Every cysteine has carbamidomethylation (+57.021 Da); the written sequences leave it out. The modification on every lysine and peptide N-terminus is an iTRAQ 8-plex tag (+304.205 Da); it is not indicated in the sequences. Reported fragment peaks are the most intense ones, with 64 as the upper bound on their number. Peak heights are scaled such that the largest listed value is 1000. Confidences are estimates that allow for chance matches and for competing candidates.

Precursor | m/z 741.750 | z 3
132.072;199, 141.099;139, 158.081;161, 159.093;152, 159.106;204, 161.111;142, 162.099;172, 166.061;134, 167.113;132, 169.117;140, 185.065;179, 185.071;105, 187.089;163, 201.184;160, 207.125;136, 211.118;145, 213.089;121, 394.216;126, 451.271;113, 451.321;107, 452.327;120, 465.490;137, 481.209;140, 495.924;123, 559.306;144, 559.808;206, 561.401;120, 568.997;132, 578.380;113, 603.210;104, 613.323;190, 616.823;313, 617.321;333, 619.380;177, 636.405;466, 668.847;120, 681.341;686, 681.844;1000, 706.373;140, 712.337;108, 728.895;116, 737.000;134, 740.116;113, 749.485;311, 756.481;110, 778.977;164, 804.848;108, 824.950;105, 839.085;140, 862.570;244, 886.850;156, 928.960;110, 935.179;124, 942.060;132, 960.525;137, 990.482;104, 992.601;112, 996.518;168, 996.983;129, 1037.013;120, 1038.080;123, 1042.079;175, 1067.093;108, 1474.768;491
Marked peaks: b(9)^2+ iso1 = 681.844, b(9)^2+ = 681.341, b(10) = 1474.768, y(3) = 636.405, b(8)^2+ iso1 = 617.321, b(8)^2+ = 616.823, y(4) = 749.485, y(5) = 862.570, y(3)-17 = 619.380, b(7)^2+ = 559.306, b(5)^2+ = 451.271, y(1) = 451.321
Suggested sequence: RHVFGESDELIGQK [99%]
Monoisotopic mass: 2222.2269 Da
Matched intensity: 38%
Bond coverage: 7 of 13
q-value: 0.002
Order not fixed by the main ion series: R1-G5, E6-S7, G12-Q13

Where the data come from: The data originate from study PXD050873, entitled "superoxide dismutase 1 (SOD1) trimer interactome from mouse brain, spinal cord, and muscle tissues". The sample under study is from Mus musculus. The study seeks proteins that bind SOD1 oligomers (trimers) in mouse tissues. Purified SOD1 proteins were coupled to magnetic beads and used as bait in pull-downs from wild-type mouse brain, spinal cord and skeletal muscle lysates, and bound proteins were identified by mass spectrometry; the runs here cover spinal cord and skeletal muscle pull-downs with two SOD1 mutant baits. Sample conditions: genotype: wild type; material: skeletal muscle; extract: bead-bound proteins from SOD1 pull-down. The proteins had been digested by trypsin. Instrument for these spectra: 5800 TOF/TOF.